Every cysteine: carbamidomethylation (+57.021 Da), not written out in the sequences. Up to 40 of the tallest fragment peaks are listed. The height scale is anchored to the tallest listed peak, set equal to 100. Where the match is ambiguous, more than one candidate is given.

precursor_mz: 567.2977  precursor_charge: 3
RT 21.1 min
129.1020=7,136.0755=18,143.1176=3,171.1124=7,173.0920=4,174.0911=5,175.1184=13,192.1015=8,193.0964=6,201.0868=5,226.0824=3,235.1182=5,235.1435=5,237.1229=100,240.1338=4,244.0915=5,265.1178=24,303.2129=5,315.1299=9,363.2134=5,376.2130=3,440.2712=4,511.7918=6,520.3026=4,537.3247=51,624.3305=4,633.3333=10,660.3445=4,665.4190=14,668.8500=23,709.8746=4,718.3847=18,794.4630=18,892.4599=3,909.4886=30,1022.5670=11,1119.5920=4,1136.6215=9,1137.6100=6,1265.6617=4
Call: TYVAENLDEKPHKR [99%]
Precursor mass error: +1.4 ppm | Share of listed intensity explained: 91% | Cleavages seen: 12 of 13 | Taxon: Mytilus edulis | Observed mass: 1698.871 Da | Order not shown by the fragments: T1-Y2
Fragment matches:
- immonium Y, 136.0755
- internal VA-CO, 143.1176
- internal VA, 171.1124
- internal AE-CO, 173.0920
- y1, 175.1184
- internal AE, 201.0868
- internal EN-H2O, 226.0824
- internal PH, 235.1182
- a2, 237.1229
- internal EN, 244.0915
- b2, 265.1178
- y2, 303.2129
- internal AEN, 315.1299
- internal KPH, 363.2134
- y3, 440.2712
- y8++, 511.7918
- y4-NH3, 520.3026
- y4, 537.3247
- y10-H2O++, 624.3305
- y10++, 633.3333
- y11-NH3++, 660.3445
- y5, 665.4190
- y11++, 668.8500
- y12-NH3++, 709.8746
- y12++, 718.3847
- y6, 794.4630
- y7-NH3, 892.4599
- y7, 909.4886
- y8, 1022.5670
- y9-NH3, 1119.5920
- y9, 1136.6215
- y10, 1265.6617

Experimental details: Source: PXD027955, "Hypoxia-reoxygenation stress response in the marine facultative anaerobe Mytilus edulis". The sample was prepared from Mytilus edulis. Sample conditions: material: digestive gland mitochondria; extract: phosphoprotein enrichment; treatment: normoxic control. Peptides were produced with trypsin as the protease. Tandem mass spectra were obtained on Q Exactive.